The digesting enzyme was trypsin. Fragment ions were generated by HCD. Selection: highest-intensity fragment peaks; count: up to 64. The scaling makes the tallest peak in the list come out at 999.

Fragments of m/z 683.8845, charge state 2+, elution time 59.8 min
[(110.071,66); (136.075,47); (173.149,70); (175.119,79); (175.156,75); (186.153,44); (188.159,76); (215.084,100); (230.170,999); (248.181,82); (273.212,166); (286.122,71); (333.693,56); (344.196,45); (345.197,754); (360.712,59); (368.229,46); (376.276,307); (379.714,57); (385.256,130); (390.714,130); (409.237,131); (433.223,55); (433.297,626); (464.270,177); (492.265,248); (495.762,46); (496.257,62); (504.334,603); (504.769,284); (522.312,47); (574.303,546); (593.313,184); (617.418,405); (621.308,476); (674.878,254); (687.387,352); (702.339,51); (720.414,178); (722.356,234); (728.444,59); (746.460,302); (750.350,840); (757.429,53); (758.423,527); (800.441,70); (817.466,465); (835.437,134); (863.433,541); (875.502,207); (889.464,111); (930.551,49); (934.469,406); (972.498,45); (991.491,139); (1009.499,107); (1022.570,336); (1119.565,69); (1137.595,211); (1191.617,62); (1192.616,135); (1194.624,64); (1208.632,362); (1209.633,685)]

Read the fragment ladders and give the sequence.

The uncharged mass of the precursor at m/z 683.8845 (2+) is 1365.754 Da.

y ions, from the C-terminus, starting at water plus a proton (19.018):
y1 376.276: +357.258 = K(+229.16)
y2 433.297: +57.021 = G
y3 504.334: +71.037 = A
y4 617.418: +113.084 = L/I
y5 746.460: +129.042 = E
y6 875.502: +129.042 = E
y7 1022.570: +147.068 = F
Whole peptide (MH+) minus the last y ion: 344.19 = D with the terminal +229.16

b ions, from the N-terminus, starting at a proton (1.007):
b1 345.197: +344.190 = D with the terminal +229.16
b2 492.265: +147.068 = F
b3 621.308: +129.043 = E
b4 750.350: +129.042 = E
b5 863.433: +113.083 = L/I
b6 934.469: +71.036 = A
b7 991.491: +57.022 = G
From the last b ion to the whole peptide (MH+ - H2O): 357.26 = K(+229.16)

The peptide matched here is (+229.16)-DFEELAGK(+229.16); its mass is calculated as 1365.755 Da. Note that the steps do not separate L from I.

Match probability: 0.99
Assignments: 230.170 [cleaved tag]; 345.197 [b1]; 376.276 [y1]; 433.297 [y2]; 464.270 [a2]; 492.265 [b2]; 504.334 [y3]; 593.313 [a3]; 617.418 [y4]; 621.308 [b3]; 674.878 [prec-H2O 2+]; 722.356 [a4]; 728.444 [y5-H2O]; 746.460 [y5]; 750.350 [b4]; 835.437 [a5]; 863.433 [b5]; 875.502 [y6]; 934.469 [b6]; 991.491 [b7]; 1022.570 [y7]
Probable second peptide in the scan: (+229.16)-AASDIAMTELPPTHPIR, charge 3, m/z 683.70; its peaks: 175.119 [y1]; 385.256 [y3]; 522.312 [y4]; 574.303 [b4]; 687.387 [b5]; 720.414 [y6]; 758.423 [b6]; 817.466 [y7]; 889.464 [b7]; 930.551 [y8]